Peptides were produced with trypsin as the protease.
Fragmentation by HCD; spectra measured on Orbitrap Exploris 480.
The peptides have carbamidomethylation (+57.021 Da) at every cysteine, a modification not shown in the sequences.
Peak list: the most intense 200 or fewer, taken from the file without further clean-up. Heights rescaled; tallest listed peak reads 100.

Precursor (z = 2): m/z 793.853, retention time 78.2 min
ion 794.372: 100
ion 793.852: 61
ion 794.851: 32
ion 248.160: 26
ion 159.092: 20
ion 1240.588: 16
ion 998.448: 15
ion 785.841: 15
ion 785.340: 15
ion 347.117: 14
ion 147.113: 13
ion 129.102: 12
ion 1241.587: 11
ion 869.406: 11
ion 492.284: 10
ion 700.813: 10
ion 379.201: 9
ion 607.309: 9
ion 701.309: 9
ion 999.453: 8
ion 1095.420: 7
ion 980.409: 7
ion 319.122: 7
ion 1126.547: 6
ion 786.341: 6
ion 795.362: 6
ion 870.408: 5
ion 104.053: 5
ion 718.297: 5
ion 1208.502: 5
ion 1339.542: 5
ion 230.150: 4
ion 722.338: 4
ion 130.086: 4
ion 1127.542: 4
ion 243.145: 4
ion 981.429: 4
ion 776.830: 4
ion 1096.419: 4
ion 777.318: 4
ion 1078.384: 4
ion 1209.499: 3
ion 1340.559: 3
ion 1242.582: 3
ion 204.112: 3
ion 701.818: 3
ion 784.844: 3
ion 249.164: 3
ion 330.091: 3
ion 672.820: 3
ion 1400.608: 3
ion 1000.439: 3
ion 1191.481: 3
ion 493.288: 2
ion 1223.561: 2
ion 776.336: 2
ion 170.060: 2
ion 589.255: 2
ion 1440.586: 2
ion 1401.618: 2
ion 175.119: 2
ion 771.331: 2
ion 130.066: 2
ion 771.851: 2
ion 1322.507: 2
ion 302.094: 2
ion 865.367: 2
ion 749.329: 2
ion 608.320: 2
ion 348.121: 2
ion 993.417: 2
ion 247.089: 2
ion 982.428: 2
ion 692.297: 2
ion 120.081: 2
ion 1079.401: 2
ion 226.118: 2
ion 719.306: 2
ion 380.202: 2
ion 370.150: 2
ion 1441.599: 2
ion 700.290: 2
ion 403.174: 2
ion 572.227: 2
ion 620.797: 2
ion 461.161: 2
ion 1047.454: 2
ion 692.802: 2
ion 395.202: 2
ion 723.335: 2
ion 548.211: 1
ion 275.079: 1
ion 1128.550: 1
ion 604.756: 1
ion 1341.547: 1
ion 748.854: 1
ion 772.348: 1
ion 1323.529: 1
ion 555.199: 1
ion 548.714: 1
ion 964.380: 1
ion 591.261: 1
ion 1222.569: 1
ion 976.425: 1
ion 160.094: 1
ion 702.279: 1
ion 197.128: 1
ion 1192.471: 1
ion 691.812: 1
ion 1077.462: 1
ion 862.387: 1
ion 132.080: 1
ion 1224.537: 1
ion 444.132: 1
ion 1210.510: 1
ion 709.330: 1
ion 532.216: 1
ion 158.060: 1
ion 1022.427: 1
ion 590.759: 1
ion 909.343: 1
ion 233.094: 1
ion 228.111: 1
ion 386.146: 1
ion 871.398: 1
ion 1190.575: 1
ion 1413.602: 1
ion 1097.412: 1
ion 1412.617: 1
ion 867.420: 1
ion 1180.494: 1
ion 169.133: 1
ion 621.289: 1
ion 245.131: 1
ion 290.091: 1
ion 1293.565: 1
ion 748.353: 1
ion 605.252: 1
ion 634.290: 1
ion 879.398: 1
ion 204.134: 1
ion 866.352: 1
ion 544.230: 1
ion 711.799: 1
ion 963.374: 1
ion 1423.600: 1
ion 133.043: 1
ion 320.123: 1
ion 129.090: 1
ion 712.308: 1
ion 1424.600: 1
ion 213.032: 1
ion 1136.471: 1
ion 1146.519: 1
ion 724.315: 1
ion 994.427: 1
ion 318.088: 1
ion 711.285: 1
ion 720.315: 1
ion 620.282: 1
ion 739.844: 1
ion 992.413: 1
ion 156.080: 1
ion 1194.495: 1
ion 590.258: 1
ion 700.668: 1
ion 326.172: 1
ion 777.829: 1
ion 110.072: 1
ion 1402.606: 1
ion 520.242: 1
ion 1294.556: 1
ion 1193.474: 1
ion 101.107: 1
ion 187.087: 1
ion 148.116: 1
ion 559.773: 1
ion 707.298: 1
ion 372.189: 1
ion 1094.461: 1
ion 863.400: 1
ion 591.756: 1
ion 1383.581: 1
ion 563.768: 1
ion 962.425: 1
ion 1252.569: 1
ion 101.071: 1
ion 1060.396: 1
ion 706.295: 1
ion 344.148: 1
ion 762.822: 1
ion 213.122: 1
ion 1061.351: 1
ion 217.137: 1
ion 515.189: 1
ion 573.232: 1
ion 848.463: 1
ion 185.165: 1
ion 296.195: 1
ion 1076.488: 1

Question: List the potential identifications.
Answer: WCNKEFDDLMTK
Estimated confidence: 99%
Other contenders: none

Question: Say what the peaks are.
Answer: 101.11: imm. K, 104.05: imm. M, 120.08: imm. F, 129.10: y1-H2O, 130.09: y1-NH3, 133.04: imm. C(cam), 147.11: y1, 148.12: y1 iso1, 159.09: imm. W, 160.09: imm. W iso1, 217.14: internal LM-CO, 230.15: y2-H2O, 233.09: internal MT, 243.15: internal NK, 245.13: internal LM, 248.16: y2, 249.16: y2 iso1, 275.08: internal CN, 319.12: a2, 320.12: a2 iso1, 344.15: internal DDL, 347.12: b2, 348.12: b2 iso1, 372.19: internal NKE, 379.20: y3, 380.20: y3 iso1, 403.17: internal CNK, 444.13: b3-NH3, 461.16: b3, 492.28: y4, 493.29: y4 iso1, 520.24: internal KEFD, 532.22: internal CNKE, 548.21: b8 2+, 548.71: b8 2+ iso1, 572.23: b4-NH3, 573.23: b4-NH3 iso1, 589.26: b4, 590.26: b4 iso1, 604.76: b9 2+, 605.25: b9 2+ iso1, 607.31: y5, 620.80: y10 2+, 691.81: y11-H2O 2+, 692.30: y11-NH3 2+, 692.80: y11-NH3 2+ iso1, 700.29: b5-H2O, 700.81: y11 2+, 701.31: y11 2+ iso1, 711.80: b11-H2O 2+, 718.30: b5, 719.31: b5 iso1, 720.32: b5 iso2, 722.34: y6, 723.34: y6 iso1, 784.84: parent-H2O 2+, 785.34: parent-NH3 2+, 785.84: parent-NH3 2+ iso1, 786.34: parent-NH3 2+ iso2, 793.85: parent 2+, 865.37: b6, 869.41: y7, 870.41: y7 iso1, 963.37: b7-NH3, 981.43: y8-NH3, 982.43: y8-NH3 iso1, 998.45: y8, 999.45: y8 iso1, 1078.38: b8-NH3, 1095.42: b8, 1096.42: b8 iso1, 1126.55: y9, 1127.54: y9 iso1, 1128.55: y9 iso2, 1191.48: b9-NH3, 1208.50: b9, 1209.50: b9 iso1, 1210.51: b9 iso2, 1222.57: y10-H2O, 1223.56: y10-NH3, 1240.59: y10, 1241.59: y10 iso1, 1242.58: y10 iso2, 1322.51: b10-NH3, 1339.54: b10, 1383.58: y11-NH3, 1400.61: y11, 1401.62: y11 iso1, 1440.59: b11, 1441.60: b11 iso1

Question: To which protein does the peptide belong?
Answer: Dipeptide binding component of ABC transporter (dppA, Q1ML81, Rhizobium johnstonii), residues 457 to 468 (shared; other genes: 8).